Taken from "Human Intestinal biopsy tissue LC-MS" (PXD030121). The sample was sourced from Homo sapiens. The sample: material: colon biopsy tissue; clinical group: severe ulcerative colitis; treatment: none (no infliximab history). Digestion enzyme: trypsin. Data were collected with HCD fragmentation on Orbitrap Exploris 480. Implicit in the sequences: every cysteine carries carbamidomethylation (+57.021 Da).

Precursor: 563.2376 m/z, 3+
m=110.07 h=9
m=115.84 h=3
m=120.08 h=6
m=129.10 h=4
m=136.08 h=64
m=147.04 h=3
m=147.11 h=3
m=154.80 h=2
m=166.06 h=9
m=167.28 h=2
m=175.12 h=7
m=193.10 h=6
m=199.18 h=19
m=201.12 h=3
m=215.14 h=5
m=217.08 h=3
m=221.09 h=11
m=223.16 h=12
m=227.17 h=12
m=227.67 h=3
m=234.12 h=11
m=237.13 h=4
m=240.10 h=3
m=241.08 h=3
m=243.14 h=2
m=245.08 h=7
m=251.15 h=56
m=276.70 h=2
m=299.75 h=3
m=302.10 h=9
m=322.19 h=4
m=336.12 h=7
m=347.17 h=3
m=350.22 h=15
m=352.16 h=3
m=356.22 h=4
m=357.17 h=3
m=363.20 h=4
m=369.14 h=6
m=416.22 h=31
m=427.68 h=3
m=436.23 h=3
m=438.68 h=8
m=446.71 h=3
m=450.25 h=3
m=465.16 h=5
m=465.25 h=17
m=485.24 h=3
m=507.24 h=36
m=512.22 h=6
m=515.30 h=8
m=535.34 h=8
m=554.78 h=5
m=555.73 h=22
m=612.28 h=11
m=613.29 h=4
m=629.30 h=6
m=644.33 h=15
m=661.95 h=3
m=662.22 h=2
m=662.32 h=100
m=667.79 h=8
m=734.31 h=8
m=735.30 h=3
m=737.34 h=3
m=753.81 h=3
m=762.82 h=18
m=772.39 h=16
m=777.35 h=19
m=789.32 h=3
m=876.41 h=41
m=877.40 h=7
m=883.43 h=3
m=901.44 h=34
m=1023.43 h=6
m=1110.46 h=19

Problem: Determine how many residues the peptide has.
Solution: Residues: 14.

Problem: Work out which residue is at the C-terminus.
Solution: R = arginine.

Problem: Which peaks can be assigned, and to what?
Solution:
136.08 → imm(Y)
555.73 → y9 2+
1110.46 → y9
762.82 → y13 2+
612.28 → y10 2+
221.09 → b2
302.10 → internal-GDE
110.07 → imm(H)
438.68 → y7 2+
667.79 → y11-H2O 2+
734.31 → y12 2+
175.12 → y1
336.12 → b3
1023.43 → y8
512.22 → y8 2+
120.08 → imm(F)
193.10 → a2
629.30 → y5
465.16 → b4
363.20 → y3
789.32 → y6
753.81 → y13-H2O 2+

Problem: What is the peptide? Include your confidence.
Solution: {"YGDEISFSCHETSR": "99%"}

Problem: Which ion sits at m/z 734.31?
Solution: Identity of m/z 734.31: y12 2+ - the last 12 residues (DEISFSCHETSR), charge 2+.

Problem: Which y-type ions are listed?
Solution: y1, y3, y5, y6, y7, y8, y9, y10, y12 and y13.

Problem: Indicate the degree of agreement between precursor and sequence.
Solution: Taking 563.2387 as the calculated m/z, the error equals -2.0 ppm.

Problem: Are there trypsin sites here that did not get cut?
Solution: No site was missed.